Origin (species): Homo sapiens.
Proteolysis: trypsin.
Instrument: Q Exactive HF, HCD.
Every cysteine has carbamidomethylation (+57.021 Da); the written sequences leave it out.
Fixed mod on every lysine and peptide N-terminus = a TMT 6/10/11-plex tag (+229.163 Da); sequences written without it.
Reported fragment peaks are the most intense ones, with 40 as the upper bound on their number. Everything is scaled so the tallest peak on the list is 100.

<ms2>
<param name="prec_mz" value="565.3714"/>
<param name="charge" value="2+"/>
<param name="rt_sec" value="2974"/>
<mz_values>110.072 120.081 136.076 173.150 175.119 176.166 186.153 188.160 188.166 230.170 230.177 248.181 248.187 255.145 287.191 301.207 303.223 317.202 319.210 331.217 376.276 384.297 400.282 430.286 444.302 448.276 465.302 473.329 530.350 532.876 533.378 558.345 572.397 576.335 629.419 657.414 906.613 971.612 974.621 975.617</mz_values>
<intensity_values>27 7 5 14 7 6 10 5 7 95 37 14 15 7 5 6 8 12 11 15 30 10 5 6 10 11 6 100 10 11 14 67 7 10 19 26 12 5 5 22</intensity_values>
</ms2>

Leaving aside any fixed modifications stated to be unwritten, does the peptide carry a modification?
No, none to report.

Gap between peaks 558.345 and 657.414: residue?
The interval measures 99.069 and matches valine (V), residue mass 99.068.

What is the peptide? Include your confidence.
* ASVAVPK (probable)

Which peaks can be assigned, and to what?
230.170 whole tag; 301.207 b1; 376.276 y1; 473.329 y2; 530.350 a4; 558.345 b4; 572.397 y3; 629.419 a5; 657.414 b5

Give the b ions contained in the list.
b1, b4 and b5.

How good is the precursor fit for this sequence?
That is an error of +0.9 ppm, since the calculated m/z is 565.3709.